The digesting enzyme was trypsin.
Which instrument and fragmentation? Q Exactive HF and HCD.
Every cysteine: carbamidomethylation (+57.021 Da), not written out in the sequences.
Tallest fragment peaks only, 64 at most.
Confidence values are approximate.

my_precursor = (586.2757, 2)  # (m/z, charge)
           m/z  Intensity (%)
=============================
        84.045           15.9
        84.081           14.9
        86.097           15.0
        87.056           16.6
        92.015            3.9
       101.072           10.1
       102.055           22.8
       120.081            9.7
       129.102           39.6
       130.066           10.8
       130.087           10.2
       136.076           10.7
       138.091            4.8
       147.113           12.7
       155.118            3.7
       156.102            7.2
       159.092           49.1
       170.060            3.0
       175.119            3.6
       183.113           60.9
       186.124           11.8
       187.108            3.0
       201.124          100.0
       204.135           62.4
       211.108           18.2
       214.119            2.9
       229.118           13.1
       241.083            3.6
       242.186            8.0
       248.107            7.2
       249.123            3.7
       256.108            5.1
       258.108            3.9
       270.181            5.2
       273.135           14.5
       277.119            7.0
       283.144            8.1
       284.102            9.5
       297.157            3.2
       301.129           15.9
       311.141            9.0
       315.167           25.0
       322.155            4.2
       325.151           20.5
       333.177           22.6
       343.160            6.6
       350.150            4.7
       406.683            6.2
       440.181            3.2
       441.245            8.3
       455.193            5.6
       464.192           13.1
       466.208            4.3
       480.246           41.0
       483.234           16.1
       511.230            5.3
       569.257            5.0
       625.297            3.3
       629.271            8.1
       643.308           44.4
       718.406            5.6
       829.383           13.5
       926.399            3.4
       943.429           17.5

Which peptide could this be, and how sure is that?
* EVNWYFEGK (99%)

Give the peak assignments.
147.113: y1 | 204.135: y2 | 333.177: y3 | 480.246: y4 | 643.308: y5 | 322.155: y5^2+ | 829.383: y6 | 943.429: y7 | 229.118: b2 | 343.160: b3 | 129.102: y1-18 | 130.087: y1-17 | 186.124: y2-18 | 187.108: y2-17 | 625.297: y5-18 | 406.683: y6-17^2+ | 926.399: y7-17 | 211.108: b2-18 | 325.151: b3-18 | 511.230: b4-18 | 102.055: a1 | 201.124: a2 | 315.167: a3 | 214.119: int. VN | 249.123: int. FE-28 | 273.135: int. NW-28 | 277.119: int. FE | 283.144: int. YF-28 | 301.129: int. NW | 311.141: int. YF | 350.150: int. WY | 440.181: int. YFE | 464.192: int. NWY | 84.045: E-18 immonium | 84.081: K-17 immonium | 87.056: N immonium | 120.081: F immonium | 136.076: Y immonium | 159.092: W immonium